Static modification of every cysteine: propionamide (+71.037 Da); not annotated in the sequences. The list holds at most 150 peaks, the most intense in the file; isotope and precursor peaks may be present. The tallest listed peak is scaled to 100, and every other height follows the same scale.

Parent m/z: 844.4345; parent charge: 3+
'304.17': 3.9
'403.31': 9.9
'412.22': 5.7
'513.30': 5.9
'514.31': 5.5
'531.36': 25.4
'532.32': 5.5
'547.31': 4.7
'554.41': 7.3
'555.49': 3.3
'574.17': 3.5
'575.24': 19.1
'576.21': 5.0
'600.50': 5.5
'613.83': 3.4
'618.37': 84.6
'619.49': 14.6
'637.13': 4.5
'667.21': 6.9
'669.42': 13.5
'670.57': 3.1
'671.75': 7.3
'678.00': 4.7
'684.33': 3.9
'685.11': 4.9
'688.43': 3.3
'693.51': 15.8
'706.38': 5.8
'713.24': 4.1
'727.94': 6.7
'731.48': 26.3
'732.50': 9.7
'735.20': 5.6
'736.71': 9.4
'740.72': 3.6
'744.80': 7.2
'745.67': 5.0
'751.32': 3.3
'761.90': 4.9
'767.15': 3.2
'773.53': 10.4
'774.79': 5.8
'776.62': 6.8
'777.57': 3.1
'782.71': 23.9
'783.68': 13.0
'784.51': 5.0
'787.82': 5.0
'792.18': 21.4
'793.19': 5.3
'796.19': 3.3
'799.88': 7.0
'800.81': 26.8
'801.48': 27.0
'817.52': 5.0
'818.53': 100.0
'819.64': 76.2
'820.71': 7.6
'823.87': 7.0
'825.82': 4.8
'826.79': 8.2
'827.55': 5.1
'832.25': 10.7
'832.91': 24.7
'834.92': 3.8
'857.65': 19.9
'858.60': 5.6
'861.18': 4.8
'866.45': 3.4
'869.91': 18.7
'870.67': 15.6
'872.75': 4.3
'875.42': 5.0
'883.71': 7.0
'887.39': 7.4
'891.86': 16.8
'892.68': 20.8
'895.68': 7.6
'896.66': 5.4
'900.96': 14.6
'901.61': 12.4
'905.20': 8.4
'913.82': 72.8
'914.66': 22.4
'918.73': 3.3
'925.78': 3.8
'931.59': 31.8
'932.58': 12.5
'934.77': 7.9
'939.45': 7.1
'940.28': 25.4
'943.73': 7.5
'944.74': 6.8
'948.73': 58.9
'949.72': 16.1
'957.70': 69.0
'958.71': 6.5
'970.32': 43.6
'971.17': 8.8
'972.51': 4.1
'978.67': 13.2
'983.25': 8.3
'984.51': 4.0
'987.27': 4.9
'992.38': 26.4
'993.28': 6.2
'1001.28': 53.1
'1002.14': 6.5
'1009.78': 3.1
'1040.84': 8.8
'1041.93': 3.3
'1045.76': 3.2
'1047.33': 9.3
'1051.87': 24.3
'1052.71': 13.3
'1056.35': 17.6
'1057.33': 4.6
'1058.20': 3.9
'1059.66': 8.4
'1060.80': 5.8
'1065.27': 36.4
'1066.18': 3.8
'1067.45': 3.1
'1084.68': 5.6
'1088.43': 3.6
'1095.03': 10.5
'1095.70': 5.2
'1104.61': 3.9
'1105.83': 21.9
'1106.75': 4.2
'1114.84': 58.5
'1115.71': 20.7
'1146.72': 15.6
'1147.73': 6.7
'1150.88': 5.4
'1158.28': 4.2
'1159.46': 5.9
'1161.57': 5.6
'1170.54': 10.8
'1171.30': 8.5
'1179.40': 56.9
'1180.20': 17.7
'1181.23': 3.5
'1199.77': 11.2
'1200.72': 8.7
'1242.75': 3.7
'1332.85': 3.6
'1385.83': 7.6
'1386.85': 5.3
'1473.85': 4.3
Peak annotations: y2 +ER = 304.17, y3 +V = 403.31, y4 +Q = 531.36, y5 +S = 618.37, y6 +L = 731.48, y7 +S = 818.53, y8 +I = 931.59, y9 +Q = 1059.66, y10 +S = 1146.72, y11 +W = 1332.85, y14(2+) +NTD = 832.25, b5 = 554.41, b6 +D = 669.42, b10 = 1084.68, b11 +D = 1199.77, b12 +W = 1385.83, b12(2+) = 693.51, b14(2+) +SQ = 800.81, b15(2+) +I = 857.65, b16(2+) +S = 900.96, b17(2+) +L = 957.70, b18(2+) +S = 1001.28, b19(2+) +Q = 1065.27, b20(2+) +V = 1114.84, b21(2+) +E = 1179.40, y4-H2O = 513.30, b14-H2O(2+) = 792.18, b17-H2O(2+) = 948.73, b20-H2O(2+) = 1105.83, y4 isotope = 532.32, b5 isotope = 555.49, y5 isotope = 619.49, b6 isotope = 670.57, y6 isotope = 732.50, y8 isotope = 932.58, y9 isotope = 1060.80, y10 isotope = 1147.73, b11 isotope = 1200.72, b12 isotope = 1386.85
Proposed peptide: RVNAIDLSNTDWSQISLSQVER
Match confidence: 99%
Monoisotopic mass: 2530.2776 Da
Mass error: +1.6 ppm
Intensity explained: 46%
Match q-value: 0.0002
Measured neutral mass: 2530.282 Da

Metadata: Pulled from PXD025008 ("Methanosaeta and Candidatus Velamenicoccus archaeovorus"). Sample conditions: run type: fraction series; organism: Methanosaeta and Candidatus Velamenicoccus archaeovorus (enrichment culture); material: cells; medium: methanogenic medium with limonene as carbon source; extract: 10 000 S pellet (10kS cells); fraction: gel slice 04. Digest: trypsin. The instrument in this experiment was LTQ Orbitrap Velos; ions were fragmented by CID. The fragment scans are low resolution (about ±0.5 m/z).